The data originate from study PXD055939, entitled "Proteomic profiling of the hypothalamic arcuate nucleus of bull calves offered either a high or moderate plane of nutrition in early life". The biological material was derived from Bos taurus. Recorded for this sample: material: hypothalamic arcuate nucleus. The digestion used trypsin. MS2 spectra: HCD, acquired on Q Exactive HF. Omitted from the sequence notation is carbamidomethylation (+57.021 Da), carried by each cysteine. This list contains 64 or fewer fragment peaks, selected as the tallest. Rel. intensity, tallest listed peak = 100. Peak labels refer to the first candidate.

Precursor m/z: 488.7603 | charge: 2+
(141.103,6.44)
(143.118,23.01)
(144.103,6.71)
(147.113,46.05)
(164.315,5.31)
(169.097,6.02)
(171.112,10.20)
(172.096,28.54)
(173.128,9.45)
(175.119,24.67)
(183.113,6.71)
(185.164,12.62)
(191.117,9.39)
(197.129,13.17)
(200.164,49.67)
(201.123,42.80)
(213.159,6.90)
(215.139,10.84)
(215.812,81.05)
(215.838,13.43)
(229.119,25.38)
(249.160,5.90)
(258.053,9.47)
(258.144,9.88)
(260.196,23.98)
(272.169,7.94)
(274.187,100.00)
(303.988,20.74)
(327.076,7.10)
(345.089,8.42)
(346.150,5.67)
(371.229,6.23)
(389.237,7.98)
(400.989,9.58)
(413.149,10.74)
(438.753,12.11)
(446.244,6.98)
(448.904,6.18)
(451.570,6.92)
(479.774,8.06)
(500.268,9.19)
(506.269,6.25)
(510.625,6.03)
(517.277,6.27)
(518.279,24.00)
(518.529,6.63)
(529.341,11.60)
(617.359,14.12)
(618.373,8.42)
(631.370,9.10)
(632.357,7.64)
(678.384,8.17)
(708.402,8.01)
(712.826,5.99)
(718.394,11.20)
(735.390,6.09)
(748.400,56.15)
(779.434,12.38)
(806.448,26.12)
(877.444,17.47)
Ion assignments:
ion	m/z
y1	175.119
y2	274.187
y5	617.359
y6	748.400
y7	877.444
b2	229.119
a2	201.123
Best match: VEMETLVR
Posterior probability: 95%
PTMs: none
Formula: C41H73N11O14S
Precursor mass error: +0.1 ppm
Intensity explained: 29%
Protein: Dihydropyrimidinase-related protein 5 (DPYSL5, A8E641)
Location: 143-150
Measured neutral mass: 975.506 Da